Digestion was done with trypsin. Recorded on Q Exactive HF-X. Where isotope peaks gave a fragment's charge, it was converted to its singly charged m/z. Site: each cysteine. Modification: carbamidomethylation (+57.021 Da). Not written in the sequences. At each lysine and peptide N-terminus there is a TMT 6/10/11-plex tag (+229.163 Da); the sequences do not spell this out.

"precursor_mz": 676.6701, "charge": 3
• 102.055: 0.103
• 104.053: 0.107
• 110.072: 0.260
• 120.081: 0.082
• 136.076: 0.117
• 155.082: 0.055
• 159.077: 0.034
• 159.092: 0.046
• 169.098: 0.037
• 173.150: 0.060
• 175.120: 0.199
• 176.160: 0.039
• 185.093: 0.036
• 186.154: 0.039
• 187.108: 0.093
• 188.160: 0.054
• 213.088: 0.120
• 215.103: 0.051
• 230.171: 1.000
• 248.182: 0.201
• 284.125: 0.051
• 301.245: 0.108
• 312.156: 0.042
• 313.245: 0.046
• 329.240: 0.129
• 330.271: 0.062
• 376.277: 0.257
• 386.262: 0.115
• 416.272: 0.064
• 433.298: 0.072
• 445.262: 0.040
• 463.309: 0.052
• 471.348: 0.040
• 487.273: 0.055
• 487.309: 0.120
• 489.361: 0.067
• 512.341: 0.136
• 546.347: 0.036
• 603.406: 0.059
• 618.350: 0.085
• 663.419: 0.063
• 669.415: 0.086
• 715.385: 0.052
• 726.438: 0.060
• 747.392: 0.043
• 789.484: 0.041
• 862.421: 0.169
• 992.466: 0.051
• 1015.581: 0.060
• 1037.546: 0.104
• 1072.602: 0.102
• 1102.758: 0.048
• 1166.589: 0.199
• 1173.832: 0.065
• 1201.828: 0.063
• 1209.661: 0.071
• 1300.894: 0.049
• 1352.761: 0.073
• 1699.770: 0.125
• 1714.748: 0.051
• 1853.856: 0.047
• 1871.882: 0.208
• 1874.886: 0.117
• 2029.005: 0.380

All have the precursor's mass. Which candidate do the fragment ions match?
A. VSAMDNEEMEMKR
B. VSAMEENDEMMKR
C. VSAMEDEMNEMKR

Candidate C, VSAMEDEMNEMKR. b and y ions matched to peaks: 8 for A, 9 for B and 11 for C.

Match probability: 99%
Explained peaks:
mz,ion
175.12,y(1) +R
663.42,y(3) +MK
1037.55,y(6) +MNE
1166.59,y(7) +E
1699.77,y(12)
329.24,b(1) +V
416.27,b(2) +S
487.31,b(3) +A
618.35,b(4) +M
747.39,b(5) +E
862.42,b(6) +D
301.25,a(1)
102.06,imm E
104.05,imm M
230.17,intact tag